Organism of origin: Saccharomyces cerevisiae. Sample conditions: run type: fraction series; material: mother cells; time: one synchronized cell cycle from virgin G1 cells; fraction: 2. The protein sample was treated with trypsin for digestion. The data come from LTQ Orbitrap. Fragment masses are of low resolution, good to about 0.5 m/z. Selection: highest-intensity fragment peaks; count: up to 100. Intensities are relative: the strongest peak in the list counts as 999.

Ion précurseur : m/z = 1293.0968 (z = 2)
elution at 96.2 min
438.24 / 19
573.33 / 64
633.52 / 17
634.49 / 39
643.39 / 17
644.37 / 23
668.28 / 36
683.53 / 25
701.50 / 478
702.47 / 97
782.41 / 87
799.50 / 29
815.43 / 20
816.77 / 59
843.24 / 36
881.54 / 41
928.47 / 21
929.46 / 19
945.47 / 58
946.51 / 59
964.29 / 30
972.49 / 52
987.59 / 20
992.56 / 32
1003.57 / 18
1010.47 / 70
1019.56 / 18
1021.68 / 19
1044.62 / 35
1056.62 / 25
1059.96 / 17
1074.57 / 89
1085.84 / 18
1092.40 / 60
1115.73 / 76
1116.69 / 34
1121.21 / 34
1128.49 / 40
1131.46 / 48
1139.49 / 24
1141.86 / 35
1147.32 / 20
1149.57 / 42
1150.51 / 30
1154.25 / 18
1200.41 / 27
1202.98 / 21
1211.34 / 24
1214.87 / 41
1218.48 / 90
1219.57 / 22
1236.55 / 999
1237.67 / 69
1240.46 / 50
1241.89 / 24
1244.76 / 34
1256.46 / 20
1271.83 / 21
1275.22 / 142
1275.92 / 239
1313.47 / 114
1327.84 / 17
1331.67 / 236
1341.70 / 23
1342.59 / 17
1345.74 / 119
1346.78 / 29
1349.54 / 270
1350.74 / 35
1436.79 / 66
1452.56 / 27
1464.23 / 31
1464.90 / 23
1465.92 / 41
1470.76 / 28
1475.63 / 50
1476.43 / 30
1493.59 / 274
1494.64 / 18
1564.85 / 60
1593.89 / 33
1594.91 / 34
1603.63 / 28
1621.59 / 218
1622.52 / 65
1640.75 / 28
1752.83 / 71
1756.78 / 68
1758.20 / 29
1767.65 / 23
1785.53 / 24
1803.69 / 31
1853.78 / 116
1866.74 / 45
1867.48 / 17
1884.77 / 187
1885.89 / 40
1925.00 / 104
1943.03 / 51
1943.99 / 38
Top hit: YDGIVLATMGAGSLPEEVNETC[Carbamidomethyl]MK
Est. probability: 0.99
Mods: carbamidomethylation on C22
Molecular formula: C109H177N27O39S3
Precursor mass error: -2.7 ppm
Species: Saccharomyces cerevisiae
Neutral mass: 2584.179 Da
Order taken from the database: Y1-L6, S13-P15, E20-T21, C22-K24
Interpreted peaks:
438.24  y3
643.39  b6-H2O
668.28  y5
782.41  y6
815.43  b8-H2O
881.54  y7
946.51  b9-H2O
964.29  b9
992.56  y8-H2O
1003.57  b10-H2O
1010.47  y8
1074.57  b11-H2O
1092.40  b11
1131.46  b12-H2O
1139.49  y9
1149.57  b12
1150.51  b12 isotope
1218.48  y10-H2O or b13-H2O
1236.55  y10 or b13
1331.67  b14-H2O or y11-H2O
1349.54  y11 or b14
1436.79  y12
1475.63  y13-H2O
1493.59  y13
1494.64  y13 isotope
1564.85  y14
1603.63  y15-H2O
1621.59  y15
1622.52  y15 isotope
1752.83  y16
1803.69  b18
1853.78  y17
1925.00  y18